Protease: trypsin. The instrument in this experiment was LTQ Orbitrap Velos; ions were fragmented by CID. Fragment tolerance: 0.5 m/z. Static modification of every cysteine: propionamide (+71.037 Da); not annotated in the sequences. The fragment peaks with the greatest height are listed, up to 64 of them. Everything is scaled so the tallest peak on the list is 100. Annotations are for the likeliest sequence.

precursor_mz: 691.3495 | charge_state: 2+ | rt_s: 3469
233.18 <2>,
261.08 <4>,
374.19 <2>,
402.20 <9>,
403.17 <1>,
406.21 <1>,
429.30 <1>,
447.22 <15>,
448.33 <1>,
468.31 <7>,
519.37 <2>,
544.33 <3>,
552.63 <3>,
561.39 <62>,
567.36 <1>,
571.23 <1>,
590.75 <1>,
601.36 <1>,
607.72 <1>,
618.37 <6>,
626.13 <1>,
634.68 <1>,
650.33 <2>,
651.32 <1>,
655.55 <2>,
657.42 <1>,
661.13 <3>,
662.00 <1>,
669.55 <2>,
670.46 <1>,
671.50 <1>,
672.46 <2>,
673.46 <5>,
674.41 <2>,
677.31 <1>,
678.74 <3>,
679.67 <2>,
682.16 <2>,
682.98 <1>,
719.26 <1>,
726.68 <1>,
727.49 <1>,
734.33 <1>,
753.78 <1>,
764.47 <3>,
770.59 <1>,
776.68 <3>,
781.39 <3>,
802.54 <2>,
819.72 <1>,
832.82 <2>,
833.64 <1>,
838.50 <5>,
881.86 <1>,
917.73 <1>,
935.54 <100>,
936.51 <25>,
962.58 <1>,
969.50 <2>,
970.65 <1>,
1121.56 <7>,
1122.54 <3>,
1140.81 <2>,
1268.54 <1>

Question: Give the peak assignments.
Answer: 233.18 (a2), 261.08 (b2), 402.20 (y3), 403.17 (y3 isotope), 447.22 (b3), 448.33 (b3 isotope), 468.31 (y8 2+), 544.33 (b4), 561.39 (y9 2+), 618.37 (y5), 781.39 (y6), 838.50 (y7), 935.54 (y8), 936.51 (y8 isotope), 1121.56 (y9), 1122.54 (y9 isotope)

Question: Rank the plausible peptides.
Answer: FLWPGYSENLR, confident, 99%

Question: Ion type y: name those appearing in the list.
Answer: y3, y5, y6, y7, y8 and y9.

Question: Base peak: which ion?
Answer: mz=935.54; ion=y8; description=the last 8 residues (PGYSENLR), charge 1+

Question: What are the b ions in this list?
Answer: b2, b3 and b4.

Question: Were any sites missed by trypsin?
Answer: None.